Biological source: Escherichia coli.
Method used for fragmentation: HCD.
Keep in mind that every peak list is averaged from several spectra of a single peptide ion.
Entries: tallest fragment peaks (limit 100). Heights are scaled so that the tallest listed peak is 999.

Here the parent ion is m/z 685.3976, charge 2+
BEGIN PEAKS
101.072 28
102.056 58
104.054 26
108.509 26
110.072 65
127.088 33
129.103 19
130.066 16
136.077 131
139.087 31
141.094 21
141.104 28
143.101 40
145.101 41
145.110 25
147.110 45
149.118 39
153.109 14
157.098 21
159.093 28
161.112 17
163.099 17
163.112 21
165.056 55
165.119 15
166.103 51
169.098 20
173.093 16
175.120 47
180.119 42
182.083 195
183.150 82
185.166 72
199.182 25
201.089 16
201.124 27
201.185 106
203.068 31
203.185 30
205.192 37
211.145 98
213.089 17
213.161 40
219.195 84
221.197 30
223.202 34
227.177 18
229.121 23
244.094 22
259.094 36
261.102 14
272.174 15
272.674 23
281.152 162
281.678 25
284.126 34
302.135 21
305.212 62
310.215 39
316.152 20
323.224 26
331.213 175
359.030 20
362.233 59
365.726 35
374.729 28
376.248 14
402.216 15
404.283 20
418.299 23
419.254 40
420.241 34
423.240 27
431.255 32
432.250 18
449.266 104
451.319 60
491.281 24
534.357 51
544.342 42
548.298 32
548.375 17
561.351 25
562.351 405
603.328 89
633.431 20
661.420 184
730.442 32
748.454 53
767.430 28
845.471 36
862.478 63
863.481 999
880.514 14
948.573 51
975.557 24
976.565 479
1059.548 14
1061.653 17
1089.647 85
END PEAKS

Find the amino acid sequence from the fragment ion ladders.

Precursor record: m/z 685.3976 | charge 2+ | neutral mass 1368.781 Da.

Start at 1.007 (a proton) and follow the b series from the N-terminus:
b1 362.233: +361.226 = G with the terminal +304.21
b2 449.266: +87.033 = S
b3 562.351: +113.085 = L/I
b4 661.420: +99.069 = V
b5 748.454: +87.034 = S
b6 863.481: +115.027 = D
b7 976.565: +113.084 = L/I
b8 1089.647: +113.082 = L/I
Gap from the last b ion to MH+ - H2O: 262.13 = perhaps V + Y (order unknown)

That gives [+304.2054]-GSLVSDLL<262.13>; these steps do not settle the rest. I and L are not distinguished.

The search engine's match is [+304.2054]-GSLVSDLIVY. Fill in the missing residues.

VY weighs 262.132, for the gap of 262.13.
Calculated mass 1368.781 Da; observed 1368.781 Da.

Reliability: 0.99
Peak identities: y1 at 182.08, y2 at 281.15, b1 at 362.23, b2 at 449.27, b3 at 562.35, b4 at 661.42, b5 at 748.45, b6 at 863.48, b7 at 976.57, b8 at 1089.65, b2-H2O at 431.26, b3-H2O at 544.34, b5-H2O at 730.44, b6-H2O at 845.47, a3 at 534.36, a4 at 633.43, a7 at 948.57, a8 at 1061.65, int LV-CO at 185.17, int LI-CO at 199.18, int SL at 201.12, int SD at 203.07, int LV at 213.16, int LI at 227.18, int DL at 229.12, int VSD-H2O at 284.13, int VSD at 302.14, int SDL at 316.15, immonium Y at 136.08, whole tag at 305.21